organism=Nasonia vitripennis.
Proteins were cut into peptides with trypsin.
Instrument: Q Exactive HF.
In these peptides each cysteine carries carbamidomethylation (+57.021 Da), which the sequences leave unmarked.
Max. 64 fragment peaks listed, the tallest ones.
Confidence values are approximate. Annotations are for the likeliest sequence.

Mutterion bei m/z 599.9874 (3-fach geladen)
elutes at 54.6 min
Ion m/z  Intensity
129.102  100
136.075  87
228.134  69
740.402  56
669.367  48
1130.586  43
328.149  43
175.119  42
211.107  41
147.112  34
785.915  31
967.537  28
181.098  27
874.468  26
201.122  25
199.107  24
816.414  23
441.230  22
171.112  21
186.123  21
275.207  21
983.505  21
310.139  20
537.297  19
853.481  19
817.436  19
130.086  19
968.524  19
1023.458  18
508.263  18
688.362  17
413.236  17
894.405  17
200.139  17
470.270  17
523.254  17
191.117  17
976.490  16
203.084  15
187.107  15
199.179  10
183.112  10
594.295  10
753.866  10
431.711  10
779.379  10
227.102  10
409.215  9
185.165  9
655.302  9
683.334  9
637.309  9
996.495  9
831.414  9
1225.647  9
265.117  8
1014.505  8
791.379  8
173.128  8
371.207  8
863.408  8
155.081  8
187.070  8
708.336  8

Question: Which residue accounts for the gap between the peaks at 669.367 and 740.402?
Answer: The match is alanine (A): gap 71.035, residue mass 71.037.

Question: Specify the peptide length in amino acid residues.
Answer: It has 16 residues.

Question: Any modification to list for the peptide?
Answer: None to report.

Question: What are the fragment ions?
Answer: 129.102: y1-H2O; 130.086: y1-NH3; 136.075: imm. Y; 147.112: y1; 171.112: PT-CO internal; 181.098: PT-H2O internal; 199.107: PT internal; 200.139: a2; 211.107: b2-NH3; 228.134: b2; 310.139: PTE-H2O internal; 328.149: PTE internal; 409.215: b4-NH3; 441.230: PTEI internal; 470.270: y4; 669.367: y6; 740.402: y7; 785.915: y14^2; 831.414: b7; 853.481: y8; 967.537: y9; 1130.586: y10; 1225.647: y11-H2O

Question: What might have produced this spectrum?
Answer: VQPTEIYNLAAQSHVK, very strong

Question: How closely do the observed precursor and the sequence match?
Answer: Since the calculated m/z is 599.9880, the error works out to -1.0 ppm.

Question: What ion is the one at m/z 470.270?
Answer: m/z 470.270 is due to y4, that is, the last 4 residues (SHVK), charge 1+.